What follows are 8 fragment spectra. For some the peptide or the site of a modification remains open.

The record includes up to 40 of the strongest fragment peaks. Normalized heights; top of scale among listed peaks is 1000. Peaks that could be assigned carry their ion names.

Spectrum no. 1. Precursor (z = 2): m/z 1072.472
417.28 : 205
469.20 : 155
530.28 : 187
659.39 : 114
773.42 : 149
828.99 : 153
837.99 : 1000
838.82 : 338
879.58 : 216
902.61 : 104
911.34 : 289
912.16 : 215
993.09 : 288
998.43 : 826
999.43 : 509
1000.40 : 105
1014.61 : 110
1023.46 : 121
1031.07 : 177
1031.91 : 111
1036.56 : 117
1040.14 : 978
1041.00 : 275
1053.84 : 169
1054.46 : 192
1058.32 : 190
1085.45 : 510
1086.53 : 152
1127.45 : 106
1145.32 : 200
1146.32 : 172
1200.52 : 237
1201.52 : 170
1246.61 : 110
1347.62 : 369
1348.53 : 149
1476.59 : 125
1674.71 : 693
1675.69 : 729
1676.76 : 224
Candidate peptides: no reliable match

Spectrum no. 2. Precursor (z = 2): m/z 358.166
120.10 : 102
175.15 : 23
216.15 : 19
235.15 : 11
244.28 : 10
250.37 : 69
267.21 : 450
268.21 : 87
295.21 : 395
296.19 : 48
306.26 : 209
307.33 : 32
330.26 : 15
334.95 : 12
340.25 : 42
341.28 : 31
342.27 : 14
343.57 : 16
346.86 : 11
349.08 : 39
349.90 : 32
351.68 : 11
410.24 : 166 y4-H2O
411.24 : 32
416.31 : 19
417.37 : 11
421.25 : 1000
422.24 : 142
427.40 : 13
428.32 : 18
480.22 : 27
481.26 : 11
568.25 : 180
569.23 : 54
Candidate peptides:
1. DGDSPPK - 70%

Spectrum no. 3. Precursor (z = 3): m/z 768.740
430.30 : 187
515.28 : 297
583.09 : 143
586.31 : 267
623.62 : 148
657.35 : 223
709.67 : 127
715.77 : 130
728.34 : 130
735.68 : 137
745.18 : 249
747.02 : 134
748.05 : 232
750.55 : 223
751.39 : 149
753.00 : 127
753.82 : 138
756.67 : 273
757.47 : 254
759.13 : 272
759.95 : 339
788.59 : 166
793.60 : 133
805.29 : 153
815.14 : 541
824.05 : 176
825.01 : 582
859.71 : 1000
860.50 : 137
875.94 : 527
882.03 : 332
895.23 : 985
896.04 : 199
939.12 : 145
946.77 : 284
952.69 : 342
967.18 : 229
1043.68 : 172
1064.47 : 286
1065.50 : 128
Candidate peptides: unknown

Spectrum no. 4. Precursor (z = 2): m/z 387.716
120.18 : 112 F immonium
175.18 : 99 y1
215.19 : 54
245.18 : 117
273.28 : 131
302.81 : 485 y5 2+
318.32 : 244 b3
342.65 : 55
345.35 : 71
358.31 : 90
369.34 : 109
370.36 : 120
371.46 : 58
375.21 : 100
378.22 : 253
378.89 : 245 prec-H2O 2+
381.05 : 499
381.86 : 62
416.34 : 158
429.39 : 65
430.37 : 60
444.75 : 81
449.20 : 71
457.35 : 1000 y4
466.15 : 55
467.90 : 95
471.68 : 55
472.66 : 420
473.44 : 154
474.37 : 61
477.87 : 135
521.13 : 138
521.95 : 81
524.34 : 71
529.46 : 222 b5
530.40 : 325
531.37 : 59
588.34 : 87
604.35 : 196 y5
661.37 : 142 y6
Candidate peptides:
1. LGFPNAR - 85%
Backbone bonds with an ion: 5 of 6
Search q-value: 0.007

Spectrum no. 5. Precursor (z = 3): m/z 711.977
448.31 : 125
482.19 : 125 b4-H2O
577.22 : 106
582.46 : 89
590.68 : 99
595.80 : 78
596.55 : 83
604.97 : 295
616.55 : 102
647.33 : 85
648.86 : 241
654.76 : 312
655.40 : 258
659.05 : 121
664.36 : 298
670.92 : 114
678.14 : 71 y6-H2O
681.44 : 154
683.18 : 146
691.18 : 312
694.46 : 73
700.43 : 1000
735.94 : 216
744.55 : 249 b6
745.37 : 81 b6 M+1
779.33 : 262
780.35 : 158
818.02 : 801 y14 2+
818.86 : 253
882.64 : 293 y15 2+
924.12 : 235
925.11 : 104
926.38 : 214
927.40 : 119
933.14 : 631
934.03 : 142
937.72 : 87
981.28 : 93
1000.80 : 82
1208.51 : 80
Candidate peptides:
1. EIQEMIGMMSC(+57.02)KSC(+57.02)NTSK - 60%

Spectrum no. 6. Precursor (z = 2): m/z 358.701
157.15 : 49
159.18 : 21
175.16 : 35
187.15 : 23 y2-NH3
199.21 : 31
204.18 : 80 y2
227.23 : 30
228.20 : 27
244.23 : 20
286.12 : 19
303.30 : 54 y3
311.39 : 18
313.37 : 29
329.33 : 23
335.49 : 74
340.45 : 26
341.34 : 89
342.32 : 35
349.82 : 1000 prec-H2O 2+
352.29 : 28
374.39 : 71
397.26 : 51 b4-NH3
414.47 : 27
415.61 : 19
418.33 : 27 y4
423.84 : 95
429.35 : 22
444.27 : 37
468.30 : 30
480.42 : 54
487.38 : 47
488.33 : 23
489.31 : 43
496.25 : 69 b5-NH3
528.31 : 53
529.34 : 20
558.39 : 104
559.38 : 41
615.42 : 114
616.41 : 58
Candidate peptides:
1. QGIDVGK - 40%

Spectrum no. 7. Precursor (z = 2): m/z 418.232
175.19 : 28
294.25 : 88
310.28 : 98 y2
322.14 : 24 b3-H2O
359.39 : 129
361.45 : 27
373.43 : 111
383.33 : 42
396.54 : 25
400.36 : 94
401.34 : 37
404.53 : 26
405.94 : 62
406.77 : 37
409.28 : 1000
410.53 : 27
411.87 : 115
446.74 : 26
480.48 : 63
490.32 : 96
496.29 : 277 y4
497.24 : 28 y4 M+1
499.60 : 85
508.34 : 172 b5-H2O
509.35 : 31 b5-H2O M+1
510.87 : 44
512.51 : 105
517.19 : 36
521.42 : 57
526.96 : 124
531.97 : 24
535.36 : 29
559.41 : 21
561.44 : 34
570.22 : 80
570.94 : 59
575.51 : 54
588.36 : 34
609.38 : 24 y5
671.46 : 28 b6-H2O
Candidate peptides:
1. EPISVYK - 85%
Backbone bonds with an ion: 3 of 6
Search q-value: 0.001

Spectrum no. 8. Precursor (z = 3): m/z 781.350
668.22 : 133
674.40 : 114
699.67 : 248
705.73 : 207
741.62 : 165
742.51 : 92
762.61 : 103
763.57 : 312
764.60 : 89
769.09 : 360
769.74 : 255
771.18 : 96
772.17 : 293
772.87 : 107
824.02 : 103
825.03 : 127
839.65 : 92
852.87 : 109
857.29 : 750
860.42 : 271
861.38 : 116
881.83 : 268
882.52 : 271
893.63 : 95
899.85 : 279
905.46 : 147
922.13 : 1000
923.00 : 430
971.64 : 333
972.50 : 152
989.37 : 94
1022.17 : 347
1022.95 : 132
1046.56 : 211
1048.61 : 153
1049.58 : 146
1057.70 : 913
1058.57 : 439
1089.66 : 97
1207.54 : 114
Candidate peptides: none found

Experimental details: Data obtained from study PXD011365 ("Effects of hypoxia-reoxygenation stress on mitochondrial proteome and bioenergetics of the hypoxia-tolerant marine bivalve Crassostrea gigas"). The sample material stems from Magallana gigas. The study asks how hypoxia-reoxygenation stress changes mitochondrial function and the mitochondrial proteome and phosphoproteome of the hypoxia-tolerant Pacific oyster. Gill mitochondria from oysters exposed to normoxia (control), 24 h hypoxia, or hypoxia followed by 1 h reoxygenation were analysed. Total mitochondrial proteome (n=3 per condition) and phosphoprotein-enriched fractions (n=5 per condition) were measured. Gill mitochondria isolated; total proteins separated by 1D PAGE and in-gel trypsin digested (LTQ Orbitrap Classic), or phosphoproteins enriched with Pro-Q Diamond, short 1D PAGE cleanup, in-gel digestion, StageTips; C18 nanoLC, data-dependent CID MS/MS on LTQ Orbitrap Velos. The sample was digested using trypsin. Low-resolution MS/MS; allow 0.5 m/z on fragment masses.